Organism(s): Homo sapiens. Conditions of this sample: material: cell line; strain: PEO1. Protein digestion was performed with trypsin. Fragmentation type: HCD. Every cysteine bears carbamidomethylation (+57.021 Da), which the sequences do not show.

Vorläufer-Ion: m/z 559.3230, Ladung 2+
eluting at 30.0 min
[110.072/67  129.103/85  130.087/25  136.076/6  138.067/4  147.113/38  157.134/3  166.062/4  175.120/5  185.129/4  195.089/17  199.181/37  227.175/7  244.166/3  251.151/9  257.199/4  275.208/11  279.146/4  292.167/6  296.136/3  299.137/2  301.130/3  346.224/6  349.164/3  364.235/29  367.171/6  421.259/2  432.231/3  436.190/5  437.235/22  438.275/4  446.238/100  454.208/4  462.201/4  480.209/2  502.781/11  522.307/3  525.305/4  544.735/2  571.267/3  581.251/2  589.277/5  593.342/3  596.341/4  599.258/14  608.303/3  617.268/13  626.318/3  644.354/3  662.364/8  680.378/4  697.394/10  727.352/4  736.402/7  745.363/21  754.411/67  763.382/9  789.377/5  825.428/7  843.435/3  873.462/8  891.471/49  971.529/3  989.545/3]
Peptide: IIHGTASYKK (confidence 99%)
Modified residues: none | Molecular formula: C51H84N14O14 | Precursor mass error: +2.1 ppm | Intensity explained: 82% | Protein: Ensconsin (MAP7, Q14244) | Protein's organism: Homo sapiens | Observed mass: 1116.631 Da
Annotated peaks:
[110.072/67[Imm-H]  129.103/85[y1-H2O]  130.087/25[y1-NH3]  136.076/6[Imm-Y]  138.067/4[unknown]  147.113/38[y1]  157.134/3[unknown]  166.062/4[unknown]  175.120/5[unknown]  185.129/4[unknown]  195.089/17[HG internal]  199.181/37[a2]  227.175/7[b2]  244.166/3[unknown]  251.151/9[IH internal]  257.199/4[y2-H2O]  275.208/11[y2]  279.146/4[unknown]  292.167/6[YK internal]  296.136/3[HGT internal]  299.137/2[unknown]  301.130/3[unknown]  346.224/6[b3-H2O]  349.164/3[unknown]  364.235/29[b3]  367.171/6[HGTA internal]  421.259/2[b4]  432.231/3[unknown]  436.190/5[unknown]  437.235/22[y8-H2O^2]  438.275/4[y3]  446.238/100[y8^2]  454.208/4[unknown]  462.201/4[unknown]  480.209/2[unknown]  502.781/11[y9^2]  522.307/3[b5]  525.305/4[y4]  544.735/2[unknown]  571.267/3[unknown]  581.251/2[unknown]  589.277/5[unknown]  593.342/3[b6]  596.341/4[y5]  599.258/14[unknown]  608.303/3[unknown]  617.268/13[unknown]  626.318/3[unknown]  644.354/3[unknown]  662.364/8[b7-H2O]  680.378/4[b7]  697.394/10[y6]  727.352/4[unknown]  736.402/7[y7-H2O]  745.363/21[unknown]  754.411/67[y7]  763.382/9[unknown]  789.377/5[unknown]  825.428/7[b8-H2O]  843.435/3[b8]  873.462/8[y8-H2O]  891.471/49[y8]  971.529/3[b9]  989.545/3[unknown]]